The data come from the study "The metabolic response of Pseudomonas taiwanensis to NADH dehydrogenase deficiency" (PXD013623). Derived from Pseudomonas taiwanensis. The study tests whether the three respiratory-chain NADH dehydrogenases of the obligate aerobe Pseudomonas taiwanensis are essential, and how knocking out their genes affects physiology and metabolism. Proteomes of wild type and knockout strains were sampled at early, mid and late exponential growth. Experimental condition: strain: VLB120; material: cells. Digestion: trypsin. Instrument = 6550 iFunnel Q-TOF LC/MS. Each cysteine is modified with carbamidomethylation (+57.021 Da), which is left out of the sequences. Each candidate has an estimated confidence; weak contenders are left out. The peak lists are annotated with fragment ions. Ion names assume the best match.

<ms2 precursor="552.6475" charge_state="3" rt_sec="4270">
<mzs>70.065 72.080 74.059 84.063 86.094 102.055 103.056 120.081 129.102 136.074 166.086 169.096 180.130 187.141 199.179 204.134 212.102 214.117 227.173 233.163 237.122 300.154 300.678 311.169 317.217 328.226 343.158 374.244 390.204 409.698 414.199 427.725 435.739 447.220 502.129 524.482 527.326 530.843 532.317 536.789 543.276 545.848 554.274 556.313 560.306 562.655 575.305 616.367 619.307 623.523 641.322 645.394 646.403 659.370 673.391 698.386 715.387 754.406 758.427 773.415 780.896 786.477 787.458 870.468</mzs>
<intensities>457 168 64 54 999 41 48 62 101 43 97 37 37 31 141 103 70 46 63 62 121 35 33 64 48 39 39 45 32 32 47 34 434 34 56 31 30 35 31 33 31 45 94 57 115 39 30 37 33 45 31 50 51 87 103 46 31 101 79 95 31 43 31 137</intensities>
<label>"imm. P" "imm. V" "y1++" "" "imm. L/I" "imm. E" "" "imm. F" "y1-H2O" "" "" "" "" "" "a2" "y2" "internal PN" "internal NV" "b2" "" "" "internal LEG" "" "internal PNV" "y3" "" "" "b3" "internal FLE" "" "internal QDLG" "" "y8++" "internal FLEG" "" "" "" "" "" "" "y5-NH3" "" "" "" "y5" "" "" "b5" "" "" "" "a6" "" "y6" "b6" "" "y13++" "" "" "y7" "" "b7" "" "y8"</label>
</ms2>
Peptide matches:
#1 ILFLEGIPNVQDLGK, confident
Intensity explained: 70%; Organism: Pseudomonas taiwanensis; Neutral mass: 1654.921 Da; Order not shown by the fragments: L4-E5, Q11-D12